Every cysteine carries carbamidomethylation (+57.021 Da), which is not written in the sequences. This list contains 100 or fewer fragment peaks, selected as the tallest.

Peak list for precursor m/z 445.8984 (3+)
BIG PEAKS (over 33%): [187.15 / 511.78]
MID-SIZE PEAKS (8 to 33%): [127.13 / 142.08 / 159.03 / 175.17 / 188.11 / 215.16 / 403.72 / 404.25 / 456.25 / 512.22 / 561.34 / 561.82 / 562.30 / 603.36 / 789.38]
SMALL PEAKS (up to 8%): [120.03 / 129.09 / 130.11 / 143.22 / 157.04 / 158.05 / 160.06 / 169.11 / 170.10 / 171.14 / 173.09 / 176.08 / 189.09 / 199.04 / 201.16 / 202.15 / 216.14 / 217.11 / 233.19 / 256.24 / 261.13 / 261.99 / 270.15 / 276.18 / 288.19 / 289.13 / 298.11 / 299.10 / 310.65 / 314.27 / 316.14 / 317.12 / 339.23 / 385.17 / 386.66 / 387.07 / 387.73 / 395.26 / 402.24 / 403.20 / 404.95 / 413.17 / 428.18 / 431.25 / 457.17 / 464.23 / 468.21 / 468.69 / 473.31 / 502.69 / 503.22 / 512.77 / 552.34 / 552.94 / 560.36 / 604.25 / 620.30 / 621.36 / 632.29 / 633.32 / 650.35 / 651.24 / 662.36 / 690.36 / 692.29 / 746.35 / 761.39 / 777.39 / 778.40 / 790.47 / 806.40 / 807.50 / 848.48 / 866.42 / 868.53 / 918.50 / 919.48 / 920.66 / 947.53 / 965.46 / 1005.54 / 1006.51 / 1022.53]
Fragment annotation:
a2: 187.15
y8++: 511.78
y9++: 561.34
immonium W: 159.03
y1: 175.17
y5-NH3: 603.36
y6++: 403.72
b2: 215.16
y6-NH3: 789.38
y4-NH3: 456.25
b9: 1005.54
y4: 473.31
immonium F: 120.03
y5-NH3 13C: 604.25
y6-NH3 13C: 790.47
y3: 402.24
y8: 1022.53
y6: 806.40
y4-NH3 13C: 457.17
b9 13C: 1006.51
Leading candidate: DVVSEWFAARR
Est. probability: 99%
Modified residues: none
Monoisotopic mass: 1334.6731 Da
Mass error: +0.2 ppm
Share of listed intensity explained: 51%
Cleavages seen: 7 of 10
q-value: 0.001
Observed mass: 1334.673 Da
Stretches of unproven order: D1-V2, S4-E5, W6-F7

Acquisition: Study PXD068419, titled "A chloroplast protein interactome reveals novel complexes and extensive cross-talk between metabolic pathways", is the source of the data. The sample was taken from Chlamydomonas reinhardtii. Conditions of this sample: material: cells; genotype: expressing Venus-3xFLAG-tagged chloroplast protein; treatment: anti-FLAG affinity purification; medium: TP medium, air bubbling, 150 umol photons m-2 s-1 light; extract: FLAG pull-down eluate, in-gel tryptic digest. Cleavage enzyme: trypsin. Acquisition instrument: Orbitrap Fusion Lumos. Expect fragment mass errors of up to 0.5 m/z.